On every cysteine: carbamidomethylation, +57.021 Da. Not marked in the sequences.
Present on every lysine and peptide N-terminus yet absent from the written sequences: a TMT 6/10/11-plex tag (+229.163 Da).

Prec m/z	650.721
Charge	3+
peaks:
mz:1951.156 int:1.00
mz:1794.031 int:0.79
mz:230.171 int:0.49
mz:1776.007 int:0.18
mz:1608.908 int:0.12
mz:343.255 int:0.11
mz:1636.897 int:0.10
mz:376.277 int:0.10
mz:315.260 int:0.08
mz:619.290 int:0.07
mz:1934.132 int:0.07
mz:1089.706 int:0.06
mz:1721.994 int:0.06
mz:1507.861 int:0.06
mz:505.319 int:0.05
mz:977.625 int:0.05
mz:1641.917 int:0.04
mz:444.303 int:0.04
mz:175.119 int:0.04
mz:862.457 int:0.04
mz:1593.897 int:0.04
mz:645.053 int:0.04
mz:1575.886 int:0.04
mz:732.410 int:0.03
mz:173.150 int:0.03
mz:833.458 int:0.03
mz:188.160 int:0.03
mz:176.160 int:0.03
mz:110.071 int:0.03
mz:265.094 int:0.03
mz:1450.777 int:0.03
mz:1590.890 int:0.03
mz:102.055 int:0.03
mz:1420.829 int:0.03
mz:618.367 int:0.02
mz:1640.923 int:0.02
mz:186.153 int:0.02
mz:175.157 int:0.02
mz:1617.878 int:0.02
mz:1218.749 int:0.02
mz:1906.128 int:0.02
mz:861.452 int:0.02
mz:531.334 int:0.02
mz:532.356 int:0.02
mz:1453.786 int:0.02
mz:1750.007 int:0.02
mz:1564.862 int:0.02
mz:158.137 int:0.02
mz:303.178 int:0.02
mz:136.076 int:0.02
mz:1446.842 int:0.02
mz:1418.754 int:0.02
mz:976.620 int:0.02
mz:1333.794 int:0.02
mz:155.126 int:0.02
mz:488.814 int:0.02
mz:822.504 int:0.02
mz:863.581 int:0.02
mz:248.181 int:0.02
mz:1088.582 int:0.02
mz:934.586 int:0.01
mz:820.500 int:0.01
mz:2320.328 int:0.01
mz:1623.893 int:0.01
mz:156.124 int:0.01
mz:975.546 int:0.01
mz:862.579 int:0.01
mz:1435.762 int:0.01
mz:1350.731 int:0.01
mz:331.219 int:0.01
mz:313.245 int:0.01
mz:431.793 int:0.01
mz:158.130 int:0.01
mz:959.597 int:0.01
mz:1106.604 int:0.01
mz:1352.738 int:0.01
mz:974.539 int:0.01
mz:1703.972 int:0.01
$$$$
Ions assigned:
- intact tag, 230.171
- b1, 343.255
- y1, 376.277
- a1, 315.260
- y5, 1089.706
- y2, 505.319
- b2, 444.303
- b5, 732.410
- a6, 833.458
- y10-17, 1590.890
- E immonium, 102.055
- b4, 618.367
- y6, 1218.749
- b6, 861.452
- b3, 531.334
- y4, 976.620
- y4^2, 488.814
- b8, 1088.582
- y3, 862.579
- y3^2, 431.793
- y4-17, 959.597
- b7, 974.539
Best candidate: LTSSNEINKEK - almost certain
Modifications: only the fixed ones
Molecular formula: C76[13C]12H151N18[15N]3O27
Calculated mass: 1949.1402 Da
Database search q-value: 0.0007
Source protein: SR-related and CTD-associated factor 8 (SCAF8, Q9UPN6)
Position in protein: 1240-1250
Organism: Homo sapiens

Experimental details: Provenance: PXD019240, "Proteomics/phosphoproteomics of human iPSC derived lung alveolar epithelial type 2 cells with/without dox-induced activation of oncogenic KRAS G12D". Sample species: Homo sapiens. Sample conditions: strain: iPSC line with NKX2-1 GFP and SFTPC tdTomato reporters; material: iPSC-derived alveolar epithelial type 2 cells; genotype: doxycycline-inducible KRAS G12D in AAVS1; extract: whole proteome; tmt mix: doxycycline vs vehicle. Cleavage enzyme: trypsin. The instrument used was Q Exactive HF-X. Fragment m/z values are singly charged equivalents where a charge could be assigned, and as recorded otherwise.